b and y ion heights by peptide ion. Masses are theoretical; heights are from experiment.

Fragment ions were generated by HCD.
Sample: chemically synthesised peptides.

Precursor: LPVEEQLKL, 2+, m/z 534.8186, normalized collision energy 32
132.102 112 y1
211.144 473 b2
260.197 767 y2
310.213 101 b3
373.281 215 y3
439.255 138 b4
469.271 65 b8^2
478.277 999 y8^2
501.340 132 y4

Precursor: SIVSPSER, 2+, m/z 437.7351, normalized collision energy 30
175.119 136 y1
201.123 415 b2
244.627 145 y4^2
288.143 21 y5^2
300.192 44 b3
304.162 4 y2
387.224 5 b4
391.194 30 y3
488.246 328 y4
575.278 529 y5
674.347 999 y6
700.351 9 b7

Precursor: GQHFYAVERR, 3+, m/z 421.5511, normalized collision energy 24
166.114 58 y2^2
175.119 38 y1
186.087 104 b2
230.635 2 y3^2
280.169 8 y4^2
315.688 11 y5^2
323.146 47 b3
331.220 28 y2
397.219 138 y6^2
460.263 11 y3
470.215 11 b4
470.754 464 y7^2
539.283 999 y8^2
544.767 9 b9^2
559.331 6 y4
630.368 7 y5
633.278 3 b5
704.315 12 b6
793.432 14 y6
803.383 3 b7
932.426 8 b8
940.500 3 y7

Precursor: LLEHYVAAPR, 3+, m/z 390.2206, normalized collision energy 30
175.119 599 y1
227.175 140 b2
272.172 291 y2
407.222 999 y7^2
414.246 708 y4
471.743 205 y8^2
493.277 203 b4
513.314 549 y5
528.285 335 y9^2
676.378 903 y6
813.437 166 y7

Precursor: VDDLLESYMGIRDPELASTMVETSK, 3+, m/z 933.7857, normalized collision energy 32
147.113 181 y1
215.103 97 b2
234.145 178 y2
330.130 999 b3
335.193 245 y3
443.214 297 b4
464.235 248 y4
556.298 74 b5
563.304 125 y5
646.824 48 y12^2
694.344 133 y6
782.388 162 y14^2
838.930 83 y15^2
867.441 322 y16^2
882.424 167 y8
932.961 234 y17^2
953.461 175 y9
1014.492 225 y18^2
1058.008 581 y19^2
1066.545 66 y10
1122.530 739 y20^2
1123.498 470 b10
1179.072 369 y21^2
1235.614 78 y22^2
1292.640 143 y12
1293.127 82 y23^2
1350.641 108 y24^2
1733.805 51 b15

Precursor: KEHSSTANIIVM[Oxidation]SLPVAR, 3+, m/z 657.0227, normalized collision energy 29
175.119 220 y1
221.642 46 y4^2
246.156 48 y2
395.218 111 y7^2
428.201 551 b8^2
442.277 650 y4
444.752 112 y8^2
484.743 999 b9^2
541.285 313 b10^2
555.361 153 y5
590.820 166 b11^2
642.393 490 y6
664.337 90 b12^2
707.853 45 b13^2
741.353 72 b7
789.429 565 y7
855.396 384 b8
888.497 618 y8
968.480 433 b9
1001.581 144 y9
1081.564 190 b10
1180.632 61 b11

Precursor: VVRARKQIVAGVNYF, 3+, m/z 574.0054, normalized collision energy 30
166.086 175 y1
329.150 98 y2
443.193 5 y3
476.314 5 b8^2
525.848 23 b9^2
561.367 40 b10^2
589.878 175 b11^2
639.412 246 b12^2
696.433 999 b13^2
777.965 183 b14^2